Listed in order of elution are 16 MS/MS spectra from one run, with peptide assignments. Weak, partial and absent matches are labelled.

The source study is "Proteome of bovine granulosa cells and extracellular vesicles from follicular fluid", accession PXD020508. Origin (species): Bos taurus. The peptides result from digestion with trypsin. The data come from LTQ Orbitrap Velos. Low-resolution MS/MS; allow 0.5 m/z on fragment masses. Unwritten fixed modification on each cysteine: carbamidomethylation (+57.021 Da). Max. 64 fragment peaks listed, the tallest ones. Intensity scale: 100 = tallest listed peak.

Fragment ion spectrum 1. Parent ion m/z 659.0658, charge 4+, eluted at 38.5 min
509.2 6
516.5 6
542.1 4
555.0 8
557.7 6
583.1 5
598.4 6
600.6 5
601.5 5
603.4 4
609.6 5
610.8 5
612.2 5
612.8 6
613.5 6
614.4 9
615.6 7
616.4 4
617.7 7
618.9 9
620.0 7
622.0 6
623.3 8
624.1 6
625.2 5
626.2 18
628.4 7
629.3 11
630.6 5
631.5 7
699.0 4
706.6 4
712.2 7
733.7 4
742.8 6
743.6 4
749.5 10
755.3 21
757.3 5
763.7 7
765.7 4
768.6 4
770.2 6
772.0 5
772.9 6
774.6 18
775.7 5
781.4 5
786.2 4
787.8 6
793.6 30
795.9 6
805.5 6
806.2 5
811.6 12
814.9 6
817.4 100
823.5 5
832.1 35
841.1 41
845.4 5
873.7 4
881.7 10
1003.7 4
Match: LAADEEENVDSNM(ox)RGNQTSIAKPK 99%
Modifications: oxidation on M13
Theoretical neutral mass: 2632.2399 Da
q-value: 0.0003
Species: Bos taurus
Observed mass: 2632.234 Da
Residues the ladder does not order: E7-V9, S11-K24
Fragment assignments:
817.4 y(22)^3
841.1 y(23)^3
832.1 y(15)^2
793.6 y(21)^3
755.3 y(20)^3
774.6 y(14)^2
626.2 y(17)^3 or y(6)-NH3
629.3 b(6)
881.7 y(16)^2 or b(16)^2
555.0 y(15)^3

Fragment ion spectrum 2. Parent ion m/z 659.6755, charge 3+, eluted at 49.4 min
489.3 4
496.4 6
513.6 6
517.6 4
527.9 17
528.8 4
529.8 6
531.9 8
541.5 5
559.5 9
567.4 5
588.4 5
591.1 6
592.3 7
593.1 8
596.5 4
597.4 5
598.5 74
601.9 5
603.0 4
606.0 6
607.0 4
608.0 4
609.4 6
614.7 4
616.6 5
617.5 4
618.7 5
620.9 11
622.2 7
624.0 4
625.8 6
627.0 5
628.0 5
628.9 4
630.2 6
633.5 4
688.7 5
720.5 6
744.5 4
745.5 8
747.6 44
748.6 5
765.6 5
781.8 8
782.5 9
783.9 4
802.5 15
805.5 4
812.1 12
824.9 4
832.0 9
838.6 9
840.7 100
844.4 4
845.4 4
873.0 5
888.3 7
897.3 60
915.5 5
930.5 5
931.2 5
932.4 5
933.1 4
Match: LAIGEGQQHQLGGAKQAGDV 99%
Modifications: none
Theoretical neutral mass: 1976.0076 Da
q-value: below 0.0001
Species: Bos taurus
Observed mass: 1976.005 Da
Residues the ladder does not order: L1-A2, G6-Q10, G12-K15, Q16-D19
Fragment assignments:
840.7 y(17)^2
598.5 y(18)^3
897.3 y(18)^2
747.6 y(15)^2
802.5 y(9)
812.1 y(16)^2
620.9 b(19)^3
531.9 b(10)^2
915.5 y(10)
489.3 y(5)

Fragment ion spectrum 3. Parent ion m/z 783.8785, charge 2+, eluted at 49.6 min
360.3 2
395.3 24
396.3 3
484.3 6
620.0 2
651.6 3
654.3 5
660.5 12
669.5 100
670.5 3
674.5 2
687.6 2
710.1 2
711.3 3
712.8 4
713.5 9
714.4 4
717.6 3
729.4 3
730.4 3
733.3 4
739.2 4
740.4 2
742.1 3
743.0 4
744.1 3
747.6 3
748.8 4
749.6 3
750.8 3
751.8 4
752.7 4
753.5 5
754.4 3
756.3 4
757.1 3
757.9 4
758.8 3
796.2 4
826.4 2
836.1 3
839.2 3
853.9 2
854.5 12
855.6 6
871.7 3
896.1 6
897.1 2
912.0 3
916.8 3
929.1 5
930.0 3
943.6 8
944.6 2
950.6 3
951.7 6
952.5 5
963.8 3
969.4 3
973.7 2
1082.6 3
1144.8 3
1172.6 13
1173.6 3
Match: GGDVRLDTVGSDGYR 99%
Modifications: none
Theoretical neutral mass: 1565.7434 Da
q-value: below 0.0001
Species: Bos taurus
Observed mass: 1565.742 Da
Residues the ladder does not order: G1-D3, V4-R5, G10-D12, G13-R15
Fragment assignments:
669.5 y(12)^2
395.3 y(3)
1172.6 b(12)
660.5 y(12)-H2O^2
854.5 y(8)
713.5 b(7)
855.6 y(8) 13C
654.3 y(6)
753.5 y(7)
714.4 b(7) 13C
969.4 y(9)
1173.6 b(12) 13C
1082.6 y(10)
396.3 y(3) 13C
754.4 y(7) 13C

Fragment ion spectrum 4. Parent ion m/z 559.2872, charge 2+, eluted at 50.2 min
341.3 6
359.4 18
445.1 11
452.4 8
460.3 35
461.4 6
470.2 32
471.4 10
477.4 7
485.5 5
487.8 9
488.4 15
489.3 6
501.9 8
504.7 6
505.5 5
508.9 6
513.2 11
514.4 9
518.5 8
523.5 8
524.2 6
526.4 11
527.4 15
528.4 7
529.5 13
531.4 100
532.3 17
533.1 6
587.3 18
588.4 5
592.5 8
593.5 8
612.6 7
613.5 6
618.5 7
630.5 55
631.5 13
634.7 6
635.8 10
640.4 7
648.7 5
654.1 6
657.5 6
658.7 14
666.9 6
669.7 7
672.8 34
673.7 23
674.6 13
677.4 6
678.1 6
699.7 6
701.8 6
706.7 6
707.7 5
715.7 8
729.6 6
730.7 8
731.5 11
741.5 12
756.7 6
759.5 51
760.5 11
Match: RMANNARER 70%; else something else 30%
Observed mass: 1116.560 Da
Fragment assignments:
531.4 y(4)
759.5 y(6)
460.3 y(3)
359.4 b(3)
587.3 b(5)
532.3 y(4) 13C
760.5 y(6) 13C
640.4 b(6)-H2O
341.3 b(3)-H2O
461.4 y(3) 13C
588.4 b(5) 13C

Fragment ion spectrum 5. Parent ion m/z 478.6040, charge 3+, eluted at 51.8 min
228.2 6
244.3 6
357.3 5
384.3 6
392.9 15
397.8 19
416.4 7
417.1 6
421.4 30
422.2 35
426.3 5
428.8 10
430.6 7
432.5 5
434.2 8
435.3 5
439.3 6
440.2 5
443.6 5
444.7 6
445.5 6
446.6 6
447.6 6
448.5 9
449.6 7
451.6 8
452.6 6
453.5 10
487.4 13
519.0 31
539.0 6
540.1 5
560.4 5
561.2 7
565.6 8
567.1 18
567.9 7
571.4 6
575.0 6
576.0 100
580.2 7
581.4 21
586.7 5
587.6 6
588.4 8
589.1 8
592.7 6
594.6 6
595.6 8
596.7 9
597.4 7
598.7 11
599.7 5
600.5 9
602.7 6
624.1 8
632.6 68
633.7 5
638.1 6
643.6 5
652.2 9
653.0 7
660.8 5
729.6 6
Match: GLLNLEHQRTPR 90%
Modifications: none
Theoretical neutral mass: 1432.7899 Da
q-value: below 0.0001
Species: Bos taurus
Observed mass: 1432.790 Da
Residues the ladder does not order: G1-L2, L5-E6, H7-R12
Fragment assignments:
576.0 y(9)^2
632.6 y(10)^2
422.2 y(10)^3
519.0 y(8)^2
397.8 y(6)^2
453.5 b(8)^2 or y(7)-H2O^2

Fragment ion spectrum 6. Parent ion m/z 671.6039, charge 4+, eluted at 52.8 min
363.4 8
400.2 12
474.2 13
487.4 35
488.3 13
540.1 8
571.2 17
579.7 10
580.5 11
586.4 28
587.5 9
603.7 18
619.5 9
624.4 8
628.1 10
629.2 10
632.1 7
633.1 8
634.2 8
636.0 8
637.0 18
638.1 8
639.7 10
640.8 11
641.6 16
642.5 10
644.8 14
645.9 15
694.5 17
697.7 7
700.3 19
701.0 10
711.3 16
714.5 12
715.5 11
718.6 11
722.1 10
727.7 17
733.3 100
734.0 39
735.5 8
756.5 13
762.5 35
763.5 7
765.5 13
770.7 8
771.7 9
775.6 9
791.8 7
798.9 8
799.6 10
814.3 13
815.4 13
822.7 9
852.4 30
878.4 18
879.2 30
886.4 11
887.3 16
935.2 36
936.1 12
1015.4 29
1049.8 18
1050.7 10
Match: ILEARPLSDKGTGDSSQITQVSPQR 90%
Modifications: none
Theoretical neutral mass: 2682.3937 Da
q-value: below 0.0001
Observed mass: 2682.386 Da
Residues the ladder does not order: I1-T12, G13-Q17, P23-R25
Fragment assignments:
733.3 b(21)^3
935.2 b(18)^2
487.4 y(4)
586.4 y(5)
1049.8 b(20)^2
878.4 b(17)^2
641.6 b(12)^2
488.3 y(4) 13C
400.2 y(3)
714.5 y(6)
587.5 y(5) 13C
775.6 b(7)-H2O

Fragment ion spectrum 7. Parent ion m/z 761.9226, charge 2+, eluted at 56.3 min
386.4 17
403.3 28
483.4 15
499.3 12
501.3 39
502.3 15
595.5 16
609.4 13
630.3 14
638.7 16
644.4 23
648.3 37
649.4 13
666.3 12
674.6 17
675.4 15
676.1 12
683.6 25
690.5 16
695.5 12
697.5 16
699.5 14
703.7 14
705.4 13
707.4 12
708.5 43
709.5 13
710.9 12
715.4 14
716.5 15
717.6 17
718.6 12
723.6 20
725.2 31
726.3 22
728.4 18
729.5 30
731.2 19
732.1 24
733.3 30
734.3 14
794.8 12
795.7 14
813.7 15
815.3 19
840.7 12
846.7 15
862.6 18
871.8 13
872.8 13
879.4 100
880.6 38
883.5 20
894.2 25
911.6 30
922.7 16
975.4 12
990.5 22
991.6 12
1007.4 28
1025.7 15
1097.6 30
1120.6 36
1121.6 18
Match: FVRIQPVAWHNR 99%
Modifications: none
Theoretical neutral mass: 1521.8317 Da
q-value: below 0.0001
Species: Bos taurus
Observed mass: 1521.831 Da
Residues the ladder does not order: F1-R3, P6-V7, H10-R12
Fragment assignments:
879.4 y(7)
880.6 y(7) 13C
1120.6 y(9)
911.6 b(8)
1097.6 b(9)
1007.4 y(8)
403.3 b(3)
644.4 b(5)
1121.6 y(9) 13C
840.7 b(7)
499.3 b(4)-NH3

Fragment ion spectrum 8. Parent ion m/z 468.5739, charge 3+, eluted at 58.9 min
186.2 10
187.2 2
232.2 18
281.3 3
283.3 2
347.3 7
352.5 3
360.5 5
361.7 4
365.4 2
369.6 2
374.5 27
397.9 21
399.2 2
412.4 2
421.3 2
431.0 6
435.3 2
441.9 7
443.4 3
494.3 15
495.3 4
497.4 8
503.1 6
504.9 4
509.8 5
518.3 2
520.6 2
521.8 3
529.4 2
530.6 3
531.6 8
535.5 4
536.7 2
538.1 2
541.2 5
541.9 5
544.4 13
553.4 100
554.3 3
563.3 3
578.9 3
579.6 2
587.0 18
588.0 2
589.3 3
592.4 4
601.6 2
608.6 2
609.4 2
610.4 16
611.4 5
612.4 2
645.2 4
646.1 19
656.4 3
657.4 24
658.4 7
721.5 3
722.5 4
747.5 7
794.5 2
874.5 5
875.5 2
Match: LWVMHGAVMFGR 98%
Modifications: none
Theoretical neutral mass: 1402.7002 Da
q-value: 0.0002
Species: Bos taurus
Observed mass: 1402.700 Da
Residues the ladder does not order: W2-M4, H5-A7, V8-F10, G11-R12
Fragment assignments:
646.1 y(11)^2
587.0 b(10)^2
232.2 y(2)
874.5 y(8)
609.4 y(5)
875.5 y(8) 13C

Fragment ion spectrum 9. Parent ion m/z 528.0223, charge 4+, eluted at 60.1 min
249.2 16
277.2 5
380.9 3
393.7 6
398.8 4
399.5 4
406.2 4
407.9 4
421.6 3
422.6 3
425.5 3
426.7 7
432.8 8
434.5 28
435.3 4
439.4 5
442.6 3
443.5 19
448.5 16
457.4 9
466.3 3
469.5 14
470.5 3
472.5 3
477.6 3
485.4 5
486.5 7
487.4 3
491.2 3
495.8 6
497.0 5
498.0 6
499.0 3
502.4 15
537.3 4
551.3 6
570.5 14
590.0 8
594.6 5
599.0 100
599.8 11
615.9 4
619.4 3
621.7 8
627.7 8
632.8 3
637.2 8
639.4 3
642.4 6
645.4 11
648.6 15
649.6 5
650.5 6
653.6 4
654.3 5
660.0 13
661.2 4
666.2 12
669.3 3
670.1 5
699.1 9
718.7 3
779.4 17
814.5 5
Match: GGDVRLDTVGSDGYRLSVSR 99%
Modifications: none
Theoretical neutral mass: 2108.0610 Da
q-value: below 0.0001
Species: Bos taurus
Observed mass: 2108.060 Da
Residues the ladder does not order: G1-D3, V4-D7, S11-D12, G13-R20
Fragment assignments:
599.0 y(11)^2
448.5 y(4) or b(9)-H2O^2
648.6 y(12)^2
570.5 y(10)^2
469.5 y(8)^2
699.1 y(13)^2
457.4 b(9)^2
432.8 y(12)^3
627.7 y(17)^3
590.0 y(11)-H2O^2
814.5 b(8)

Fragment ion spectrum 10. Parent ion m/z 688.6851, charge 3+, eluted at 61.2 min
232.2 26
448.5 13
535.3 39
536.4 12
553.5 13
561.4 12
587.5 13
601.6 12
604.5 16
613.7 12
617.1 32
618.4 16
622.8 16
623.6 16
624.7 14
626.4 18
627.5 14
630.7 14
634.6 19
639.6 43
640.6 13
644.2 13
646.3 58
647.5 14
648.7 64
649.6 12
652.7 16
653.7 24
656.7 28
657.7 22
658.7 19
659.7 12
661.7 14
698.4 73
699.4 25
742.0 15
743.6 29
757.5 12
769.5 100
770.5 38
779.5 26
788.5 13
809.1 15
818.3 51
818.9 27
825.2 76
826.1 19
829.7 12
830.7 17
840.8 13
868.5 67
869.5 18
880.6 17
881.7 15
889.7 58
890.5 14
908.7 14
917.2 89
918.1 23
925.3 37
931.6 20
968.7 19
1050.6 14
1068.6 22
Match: AGSAEYLKTFKVAYSTDGR 99%
Modifications: none
Theoretical neutral mass: 2063.0324 Da
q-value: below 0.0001
Species: Bos taurus
Observed mass: 2063.033 Da
Residues the ladder does not order: A1-G2, L7-F10, T16-D17, G18-R19
Fragment assignments:
769.5 y(7)
917.2 b(17)^2
825.2 y(14)^2
698.4 y(6)
868.5 y(8)
648.7 b(12)^2
646.3 y(17)^3
889.7 y(15)^2
639.6 b(12)-H2O^2
535.3 y(5)
770.5 y(7) 13C
925.3 y(16)^2
617.1 y(16)^3
743.6 y(13)^2
232.2 y(2)
699.4 y(6) 13C
1068.6 b(10)
968.7 y(17)^2
869.5 y(8) 13C
809.1 b(15)^2
1050.6 b(10)-H2O
536.4 y(5) 13C
561.4 b(6)-H2O

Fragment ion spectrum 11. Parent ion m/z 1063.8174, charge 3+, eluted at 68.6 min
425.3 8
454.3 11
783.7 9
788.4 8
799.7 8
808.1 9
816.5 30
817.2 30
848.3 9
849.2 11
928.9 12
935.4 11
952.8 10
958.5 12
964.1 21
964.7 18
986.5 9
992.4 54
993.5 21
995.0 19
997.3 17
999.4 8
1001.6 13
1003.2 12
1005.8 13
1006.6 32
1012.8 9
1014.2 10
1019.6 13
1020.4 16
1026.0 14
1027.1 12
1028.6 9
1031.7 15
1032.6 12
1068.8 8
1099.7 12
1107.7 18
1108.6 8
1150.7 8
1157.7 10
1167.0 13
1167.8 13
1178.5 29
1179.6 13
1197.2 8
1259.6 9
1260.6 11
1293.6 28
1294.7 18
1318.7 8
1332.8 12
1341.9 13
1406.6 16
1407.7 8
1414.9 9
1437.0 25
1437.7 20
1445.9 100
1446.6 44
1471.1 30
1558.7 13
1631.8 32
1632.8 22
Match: NGQPESEDKYHTTAPQLDADGSYFLYSR 90%
Modifications: none
Theoretical neutral mass: 3188.4323 Da
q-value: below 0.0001
Observed mass: 3188.430 Da
Residues the ladder does not order: G2-Q3, P4-E5, S6-D8, K9-A14, P15-Q16, S22-L25, Y26-R28
Fragment assignments:
1445.9 y(25)^2
992.4 y(8)
1006.6 b(18)^2
1631.8 y(14)
816.5 y(14)^2
1178.5 y(10)
1293.6 y(11)
1632.8 y(14) 13C
993.5 y(8) 13C
1107.7 y(9)
1294.7 y(11) 13C
1406.6 y(12)
1026.0 y(27)^3
1167.0 y(20)^2
1179.6 y(10) 13C
1558.7 b(14)
1332.8 y(23)^2
1099.7 b(20)^2
935.4 y(7)
1108.6 y(9) 13C
1407.7 y(12) 13C
425.3 y(3)

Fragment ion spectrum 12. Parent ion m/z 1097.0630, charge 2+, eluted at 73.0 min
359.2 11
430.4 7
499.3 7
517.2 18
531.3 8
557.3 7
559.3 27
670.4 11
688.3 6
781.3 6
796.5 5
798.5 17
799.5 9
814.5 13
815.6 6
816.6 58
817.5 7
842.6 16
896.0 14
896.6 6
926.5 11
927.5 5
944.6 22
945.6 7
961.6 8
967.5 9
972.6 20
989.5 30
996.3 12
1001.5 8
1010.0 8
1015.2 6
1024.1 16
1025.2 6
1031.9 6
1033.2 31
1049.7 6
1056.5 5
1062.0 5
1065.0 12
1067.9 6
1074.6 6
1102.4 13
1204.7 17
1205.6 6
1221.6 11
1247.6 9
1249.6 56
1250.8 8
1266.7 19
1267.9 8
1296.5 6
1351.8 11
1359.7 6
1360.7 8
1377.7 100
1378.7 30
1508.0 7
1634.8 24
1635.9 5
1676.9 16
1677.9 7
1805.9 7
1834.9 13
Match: RSDAEPSVFLFKPSDEQLK 99%
Modifications: none
Theoretical neutral mass: 2192.1113 Da
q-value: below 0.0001
Species: Bos taurus
Observed mass: 2192.111 Da
Residues the ladder does not order: R1-D3, P6-V8, L10-F11, P13-D15
Fragment assignments:
1377.7 b(12)
816.6 y(7)
1249.6 b(11)
1378.7 b(12) 13C
989.5 b(9)
559.3 b(5)
1634.8 y(14)
944.6 y(8)
517.2 y(4)
1204.7 y(10)
798.5 y(7)-H2O
1676.9 b(15)
1024.1 b(18)^2
842.6 b(8)
814.5 a(8)
1834.9 y(16)
926.5 y(8)-H2O
1351.8 y(11)
359.2 b(3)
1221.6 a(11)
967.5 b(17)^2
799.5 y(7)-H2O 13C
1010.0 y(18)-H2O^2
531.3 a(5)
1250.8 b(11) 13C
961.6 a(9)
1360.7 b(12)-NH3
817.5 y(7) 13C
945.6 y(8) 13C
430.4 b(4)
1805.9 b(16)
499.3 y(4)-H2O
1677.9 b(15) 13C
1205.6 y(10) 13C
1359.7 b(12)-H2O
1635.9 y(14) 13C

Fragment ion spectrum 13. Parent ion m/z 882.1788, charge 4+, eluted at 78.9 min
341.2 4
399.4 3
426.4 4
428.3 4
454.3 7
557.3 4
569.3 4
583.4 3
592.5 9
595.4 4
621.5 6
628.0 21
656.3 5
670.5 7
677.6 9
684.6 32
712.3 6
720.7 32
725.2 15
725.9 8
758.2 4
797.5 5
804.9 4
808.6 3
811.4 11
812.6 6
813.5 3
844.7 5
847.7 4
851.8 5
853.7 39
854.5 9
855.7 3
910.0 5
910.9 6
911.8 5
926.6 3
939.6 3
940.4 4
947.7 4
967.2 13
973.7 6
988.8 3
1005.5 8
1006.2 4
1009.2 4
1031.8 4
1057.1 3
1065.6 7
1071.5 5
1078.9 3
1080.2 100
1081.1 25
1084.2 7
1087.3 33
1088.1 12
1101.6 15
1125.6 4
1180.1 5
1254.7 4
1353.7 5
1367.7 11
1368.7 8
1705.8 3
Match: M(ox)AGRPLPGGGGVCAAAYPNTSAGFPPHLQAGAM(ox)RR 85%; else something else 15%
Modifications: oxidation on M1 and oxidation on M33
Theoretical neutral mass: 3524.6976 Da
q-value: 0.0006
Species: Bos taurus
Observed mass: 3524.686 Da
Residues the ladder does not order: M1-G9, G10-A15, Y17-G23, F24-Q29, A30-R35
Fragment assignments:
853.7 b(9)
720.7 b(16)^2
684.6 b(15)^2
677.6 y(6)
854.5 b(9) 13C
1065.6 b(23)^2
939.6 a(11)

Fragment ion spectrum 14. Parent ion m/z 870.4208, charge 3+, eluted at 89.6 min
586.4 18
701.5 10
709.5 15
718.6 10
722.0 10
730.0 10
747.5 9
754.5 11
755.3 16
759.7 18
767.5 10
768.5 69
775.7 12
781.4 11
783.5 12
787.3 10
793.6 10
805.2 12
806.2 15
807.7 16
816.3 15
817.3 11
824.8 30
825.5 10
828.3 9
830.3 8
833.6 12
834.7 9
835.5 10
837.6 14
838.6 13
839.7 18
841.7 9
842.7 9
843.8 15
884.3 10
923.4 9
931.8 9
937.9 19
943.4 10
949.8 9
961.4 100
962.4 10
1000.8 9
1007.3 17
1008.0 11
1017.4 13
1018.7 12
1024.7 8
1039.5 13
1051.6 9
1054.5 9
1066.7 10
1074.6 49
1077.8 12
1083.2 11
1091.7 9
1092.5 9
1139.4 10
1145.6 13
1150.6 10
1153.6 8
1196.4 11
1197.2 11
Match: DVKQFYDQALQQAIVDDDANNAK 90%
Modifications: none
Theoretical neutral mass: 2608.2405 Da
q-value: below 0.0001
Species: Bos taurus
Observed mass: 2608.241 Da
Residues the ladder does not order: D1-Y6, D7-Q8, A9-L10, V15-D16, D17-K23
Fragment assignments:
961.4 y(9)
768.5 b(13)^2
1074.6 y(10)
824.8 b(14)^2
1145.6 y(11)
781.4 b(6)
701.5 y(13)^2
962.4 y(9) 13C
793.6 y(15)^2
747.5 y(7)

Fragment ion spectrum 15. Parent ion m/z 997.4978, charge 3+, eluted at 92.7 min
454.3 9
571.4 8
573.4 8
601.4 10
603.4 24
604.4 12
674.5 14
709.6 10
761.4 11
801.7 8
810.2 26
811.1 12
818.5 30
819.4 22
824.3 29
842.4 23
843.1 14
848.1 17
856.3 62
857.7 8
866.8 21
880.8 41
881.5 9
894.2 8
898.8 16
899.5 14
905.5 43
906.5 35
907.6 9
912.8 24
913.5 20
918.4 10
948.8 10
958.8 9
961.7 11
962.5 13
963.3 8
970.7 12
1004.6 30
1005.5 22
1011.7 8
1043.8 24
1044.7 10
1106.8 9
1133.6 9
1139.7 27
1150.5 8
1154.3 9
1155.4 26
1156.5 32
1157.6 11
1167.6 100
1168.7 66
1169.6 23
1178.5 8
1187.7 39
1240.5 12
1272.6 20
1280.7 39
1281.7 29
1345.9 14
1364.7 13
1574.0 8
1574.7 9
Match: NWFGLPGRLDAAM(ox)AGHIYVSGSAPSFPR 90%
Modifications: oxidation on M13
Theoretical neutral mass: 2989.4657 Da
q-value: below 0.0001
Species: Bos taurus
Observed mass: 2989.472 Da
Residues the ladder does not order: N1-W2, G4-D10, A11-G15, P24-R28
Fragment assignments:
1167.6 y(11)
1168.7 y(11) 13C
856.3 b(16)^2
905.5 y(9)
1280.7 y(12)
818.5 y(8)
1004.6 y(10)
912.8 b(17)^2
603.4 y(5)
1043.8 b(19)^2
1005.5 y(10) 13C
1272.6 y(25)^2
674.5 y(6)
1345.9 y(26)^2
604.4 y(5) 13C
761.4 y(7)
601.4 b(5)-NH3
709.6 y(13)^2
918.4 y(18)^2
1106.8 b(21)-H2O^2
1574.0 b(15)

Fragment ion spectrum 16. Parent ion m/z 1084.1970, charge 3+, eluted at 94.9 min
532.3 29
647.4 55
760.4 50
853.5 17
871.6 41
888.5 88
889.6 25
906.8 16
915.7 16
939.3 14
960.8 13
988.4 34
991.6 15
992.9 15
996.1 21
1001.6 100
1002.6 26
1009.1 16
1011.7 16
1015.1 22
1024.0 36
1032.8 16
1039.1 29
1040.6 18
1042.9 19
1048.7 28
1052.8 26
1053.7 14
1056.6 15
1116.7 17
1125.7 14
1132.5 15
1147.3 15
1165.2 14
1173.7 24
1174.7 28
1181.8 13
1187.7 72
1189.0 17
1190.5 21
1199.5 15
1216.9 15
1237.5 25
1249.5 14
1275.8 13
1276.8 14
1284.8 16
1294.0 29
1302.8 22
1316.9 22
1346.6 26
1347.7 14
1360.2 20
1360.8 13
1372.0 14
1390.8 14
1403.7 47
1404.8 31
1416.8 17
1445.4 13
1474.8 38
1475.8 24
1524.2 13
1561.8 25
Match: LDNQGKFNAWTAQTNSASEWLQIDLGSQK 99%
Modifications: none
Theoretical neutral mass: 3249.5691 Da
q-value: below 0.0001
Species: Bos taurus
Observed mass: 3249.569 Da
Residues the ladder does not order: L1-Q4, G5-A9, Q13-N15, S27-K29
Fragment assignments:
1001.6 y(9)
888.5 y(8)
1187.7 y(10)
647.4 y(6)
760.4 y(7)
1403.7 y(12)
1474.8 y(13)
988.4 b(9) or y(18)^2
1404.8 y(12) 13C
532.3 y(5)
1039.1 y(19)^2
1174.7 b(10)
1346.6 b(12)
1002.6 y(9) 13C
889.6 y(8) 13C
1561.8 y(14)
1475.8 y(13) 13C
1316.9 y(11)
1302.8 b(23)^2
1360.2 b(24)^2
1416.8 b(25)^2
1116.7 b(20)-H2O^2
1032.8 b(19)^2
1132.5 y(20)^2
1390.8 y(25)^2
1125.7 b(20)^2
1347.7 b(12) 13C
1275.8 b(11)
1445.4 b(26)^2